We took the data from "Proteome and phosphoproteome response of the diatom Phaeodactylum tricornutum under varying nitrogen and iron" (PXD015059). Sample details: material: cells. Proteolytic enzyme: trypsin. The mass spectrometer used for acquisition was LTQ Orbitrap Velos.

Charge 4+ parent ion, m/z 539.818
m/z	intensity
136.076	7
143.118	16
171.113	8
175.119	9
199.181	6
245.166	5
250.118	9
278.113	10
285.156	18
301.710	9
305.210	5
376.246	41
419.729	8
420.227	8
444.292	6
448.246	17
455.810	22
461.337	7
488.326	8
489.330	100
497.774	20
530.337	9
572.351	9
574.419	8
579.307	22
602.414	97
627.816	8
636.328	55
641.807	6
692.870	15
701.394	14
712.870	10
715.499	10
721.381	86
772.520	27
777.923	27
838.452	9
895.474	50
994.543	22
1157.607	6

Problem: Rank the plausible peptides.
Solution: [iTRAQ8plex]-ALLIGINYVGHEQGVLR (99%)

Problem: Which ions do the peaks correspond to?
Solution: [(136.076, "imm(Y)"), (143.118, "int(IG-CO)"), (171.113, "int(IG)"), (175.119, "y1"), (250.118, "int(NY-CO)"), (278.113, "int(NY)"), (285.156, "int(GIN)"), (305.210, "tag ion"), (376.246, "b1"), (419.729, "y7 2+"), (420.227, "y7 2+ M+1"), (444.292, "y4"), (461.337, "a2"), (489.330, "b2"), (497.774, "y9 2+"), (572.351, "y5"), (574.419, "a3"), (579.307, "y10 2+"), (602.414, "b3"), (627.816, "y11-NH3 2+"), (636.328, "y11 2+"), (692.870, "y12 2+"), (701.394, "y6"), (712.870, "y13-NH3 2+"), (715.499, "b4"), (721.381, "y13 2+"), (772.520, "b5"), (777.923, "y14 2+"), (838.452, "y7"), (895.474, "y8"), (994.543, "y9"), (1157.607, "y10")]

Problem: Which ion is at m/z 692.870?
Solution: The peak at m/z 692.870 comes from y12 2+, that is, the last 12 residues (INYVGHEQGVLR), charge 2+.

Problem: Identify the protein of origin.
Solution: Metacaspase III c (MCA-IIIc, B7G6D3), residues 126 to 142.

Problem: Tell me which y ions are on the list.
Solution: y1, y4, y5, y6, y7, y8, y9, y10, y11, y12, y13 and y14.